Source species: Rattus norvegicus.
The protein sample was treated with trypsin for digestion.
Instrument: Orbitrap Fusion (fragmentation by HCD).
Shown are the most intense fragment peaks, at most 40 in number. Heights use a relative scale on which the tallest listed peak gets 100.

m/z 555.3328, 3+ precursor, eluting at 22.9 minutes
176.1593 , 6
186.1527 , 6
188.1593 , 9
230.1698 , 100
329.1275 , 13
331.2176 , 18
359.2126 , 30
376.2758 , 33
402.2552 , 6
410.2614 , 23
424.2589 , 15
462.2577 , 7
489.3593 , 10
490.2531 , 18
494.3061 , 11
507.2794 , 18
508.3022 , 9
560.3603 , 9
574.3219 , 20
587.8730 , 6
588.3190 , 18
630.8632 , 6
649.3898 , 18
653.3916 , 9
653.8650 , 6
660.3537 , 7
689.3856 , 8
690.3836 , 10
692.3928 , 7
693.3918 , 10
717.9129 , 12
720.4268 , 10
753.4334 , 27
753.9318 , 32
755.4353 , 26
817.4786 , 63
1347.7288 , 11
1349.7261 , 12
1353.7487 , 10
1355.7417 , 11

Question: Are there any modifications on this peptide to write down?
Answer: Yes. Modification entry: a TMT 6/10/11-plex tag on the N-terminus, a TMT 6/10/11-plex tag on K3, carbamidomethylation on C6 and a TMT 6/10/11-plex tag on K8.

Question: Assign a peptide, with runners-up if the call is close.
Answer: (+229.16)-EMK(+229.16)PAC(+57.02)IK(+229.16) (confidence 99%)

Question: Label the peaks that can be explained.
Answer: 376.2758 is y(1), 489.3593 is y(2), 649.3898 is y(3), 720.4268 is y(4), 817.4786 is y(5), 587.8730 is y(6)^2+, 653.3916 is y(7)^2+, 359.2126 is b(1), 490.2531 is b(2), 424.2589 is b(3)^2+, 508.3022 is b(5)^2+, 588.3190 is b(6)^2+, 331.2176 is a(1), 462.2577 is a(2), 329.1275 is int PAC(+57.02), 230.1698 is tag ion

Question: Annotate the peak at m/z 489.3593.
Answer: The identity of the m/z 489.3593 peak is y(2): the last 2 residues (IK), charge 1+.

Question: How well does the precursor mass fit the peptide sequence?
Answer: The computed m/z is 555.3329; the error is therefore -0.2 ppm.

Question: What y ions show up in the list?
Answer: y1, y2, y3, y4, y5, y6 and y7.

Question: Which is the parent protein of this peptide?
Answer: Mitochondrial Rho GTPase (Rhot1, A1L1L6), residues 193 to 200.